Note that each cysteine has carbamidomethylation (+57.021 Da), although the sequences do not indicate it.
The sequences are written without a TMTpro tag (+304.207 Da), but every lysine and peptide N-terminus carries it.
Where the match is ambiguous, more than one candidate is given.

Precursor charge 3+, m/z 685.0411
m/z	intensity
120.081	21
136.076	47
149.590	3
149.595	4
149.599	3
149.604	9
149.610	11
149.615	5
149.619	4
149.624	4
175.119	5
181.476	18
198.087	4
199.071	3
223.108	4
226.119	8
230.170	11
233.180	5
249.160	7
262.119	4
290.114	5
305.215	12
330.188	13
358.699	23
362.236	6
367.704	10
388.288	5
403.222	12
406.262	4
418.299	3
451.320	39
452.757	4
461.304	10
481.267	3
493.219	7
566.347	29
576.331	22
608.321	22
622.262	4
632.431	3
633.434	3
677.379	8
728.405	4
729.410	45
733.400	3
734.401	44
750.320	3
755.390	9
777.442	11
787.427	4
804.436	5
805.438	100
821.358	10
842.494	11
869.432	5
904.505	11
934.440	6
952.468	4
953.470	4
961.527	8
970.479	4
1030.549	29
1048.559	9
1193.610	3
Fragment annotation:
- 451.32: y1
- 566.35: y2
- 729.41: y3
- 842.49: y4
- 362.24: b1
- 461.30: b2
- 576.33: b3
- 677.38: b4
- 734.40: b5
- 805.44: b6
- 904.51: b7
- 961.53: b8
- 1048.56: b9
- 787.43: b6-H2O
- 1030.55: b9-H2O
- 1193.61: b10-H2O
- 777.44: a6
- 136.08: imm. Y
- 305.22: cleaved tag
Match: GVN(+0.98)TGAVGSYIYDK - 0.99
Molecular formula: C80[13C]14H147N17[15N]4O29
Calculated mass: 2052.1025 Da
Bonds covered: 13 of 13
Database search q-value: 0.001
Protein match: Cysteine-rich protein 2 (Crip2, Q9DCT8)
Observed mass: 2052.101 Da

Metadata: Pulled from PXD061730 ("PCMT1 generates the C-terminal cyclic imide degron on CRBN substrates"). Species in the dataset: Homo sapiens and Mus musculus. Experimental condition: run type: fraction series; material: hippocampus; tmt channels: wild type and Crbn knockout mice (4 each); fraction: 7. The protease here was trypsin. How were the spectra acquired? On Orbitrap Eclipse, using HCD.